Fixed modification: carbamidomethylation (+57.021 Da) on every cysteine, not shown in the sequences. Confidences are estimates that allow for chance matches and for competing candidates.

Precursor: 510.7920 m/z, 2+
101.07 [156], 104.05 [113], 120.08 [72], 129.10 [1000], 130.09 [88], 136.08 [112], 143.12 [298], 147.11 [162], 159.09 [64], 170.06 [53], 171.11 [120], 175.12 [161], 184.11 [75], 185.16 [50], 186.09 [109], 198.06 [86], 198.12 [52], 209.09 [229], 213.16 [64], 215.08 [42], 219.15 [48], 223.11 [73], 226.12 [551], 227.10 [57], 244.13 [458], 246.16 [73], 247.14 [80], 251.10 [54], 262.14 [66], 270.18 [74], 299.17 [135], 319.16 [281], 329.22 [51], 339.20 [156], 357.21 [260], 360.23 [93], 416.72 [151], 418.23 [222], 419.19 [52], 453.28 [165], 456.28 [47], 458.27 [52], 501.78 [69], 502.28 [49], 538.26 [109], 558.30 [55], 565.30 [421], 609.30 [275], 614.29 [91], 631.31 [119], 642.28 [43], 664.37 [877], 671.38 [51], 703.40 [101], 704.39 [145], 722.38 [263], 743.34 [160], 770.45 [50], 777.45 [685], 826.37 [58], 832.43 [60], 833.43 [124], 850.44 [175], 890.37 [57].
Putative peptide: DKIVFVGDK (prob. 0.99)
Modifications: none
Theoretical neutral mass: 1019.5651 Da
Error: +4.2 ppm
Intensity explained: 59%
Bond coverage: 8 of 8
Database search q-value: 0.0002
From protein: CRAL-TRIO domain-containing protein (AXG93_3309s1280, A0A176W5Q4)
Residues: 231-239
Observed mass: 1019.569 Da
Residues the ladder does not order: none
Assigned peaks: 129.10 = y1-H2O+, 664.37 = y6+, 777.45 = y7+, 226.12 = b2-H2O+, 244.13 = b2+, 565.30 = y5+, 319.16 = y3+, 357.21 = b3+, 418.23 = y4+, 453.28 = y8++, 147.11 = y1+, 339.20 = b3-H2O+, 360.23 = int IVF, 130.09 = y1-NH3+, 247.14 = int VF, 120.08 = imm. F, 501.78 = prec-H2O++, 262.14 = y2+, 213.16 = int IV, 227.10 = b2-NH3+, 419.19 = int FVGD, 329.22 = a3+, 185.16 = int IV-CO, 502.28 = prec-NH3++, 219.15 = int VF-CO, 456.28 = b4+

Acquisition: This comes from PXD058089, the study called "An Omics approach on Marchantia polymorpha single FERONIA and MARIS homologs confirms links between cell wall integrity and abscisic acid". Organism of origin: Marchantia polymorpha. Sample conditions: run type: fraction series; material: thallus with rhizoids; pooled conditions: Tak-1, Tak-2, Mpfer-1, Mpmri-1; extract: strong cation exchange fractionation; fraction: SCX fraction 7. For digestion, trypsin was used. The instrument in this experiment was Q Exactive Plus; ions were fragmented by HCD.